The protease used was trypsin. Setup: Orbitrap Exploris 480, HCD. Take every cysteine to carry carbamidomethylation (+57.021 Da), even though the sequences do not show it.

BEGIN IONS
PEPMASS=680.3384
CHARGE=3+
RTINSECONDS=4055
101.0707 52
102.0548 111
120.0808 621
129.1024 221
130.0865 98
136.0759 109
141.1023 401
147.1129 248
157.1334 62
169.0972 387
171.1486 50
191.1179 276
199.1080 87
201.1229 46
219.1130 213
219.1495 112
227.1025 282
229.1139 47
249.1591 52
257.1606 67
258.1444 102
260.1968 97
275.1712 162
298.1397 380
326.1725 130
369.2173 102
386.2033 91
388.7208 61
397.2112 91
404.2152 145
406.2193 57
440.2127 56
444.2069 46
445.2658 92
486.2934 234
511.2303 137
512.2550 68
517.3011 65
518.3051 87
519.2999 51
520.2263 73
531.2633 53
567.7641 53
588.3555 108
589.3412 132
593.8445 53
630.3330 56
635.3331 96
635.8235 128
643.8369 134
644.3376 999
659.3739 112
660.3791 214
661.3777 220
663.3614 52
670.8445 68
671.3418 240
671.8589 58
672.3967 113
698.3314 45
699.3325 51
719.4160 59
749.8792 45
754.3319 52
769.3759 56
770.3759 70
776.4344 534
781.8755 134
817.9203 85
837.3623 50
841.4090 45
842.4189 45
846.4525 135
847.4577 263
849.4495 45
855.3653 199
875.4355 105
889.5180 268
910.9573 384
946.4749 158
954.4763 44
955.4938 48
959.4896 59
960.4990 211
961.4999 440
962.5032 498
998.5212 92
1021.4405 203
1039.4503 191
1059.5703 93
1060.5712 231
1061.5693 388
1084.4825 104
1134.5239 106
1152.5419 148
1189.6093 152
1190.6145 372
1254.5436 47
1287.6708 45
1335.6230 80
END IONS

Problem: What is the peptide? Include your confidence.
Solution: FAADYERESGQISVPEIK (prob. 0.95)

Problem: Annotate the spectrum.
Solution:
imm Q: 101.0707
imm E: 102.0548
imm F: 120.0808
y1-H2O: 129.1024
y1-NH3: 130.0865
imm Y: 136.0759
y1: 147.1129
a2: 191.1179
b2: 219.1130
y2: 260.1968
y4: 486.2934
y12-NH3^2: 663.3614
y6: 672.3967
y14^2: 817.9203
y15^2: 875.4355
y16^2: 910.9573
y17^2: 946.4749
b11: 1254.5436
Probably co-isolated: VVEHECTPSILGMVDKVK, 3+, precursor 681.02. Ions: y6 719.4160, y7 776.4344, b7 855.3653, y8 889.5180, b9 1039.4503, b10 1152.5419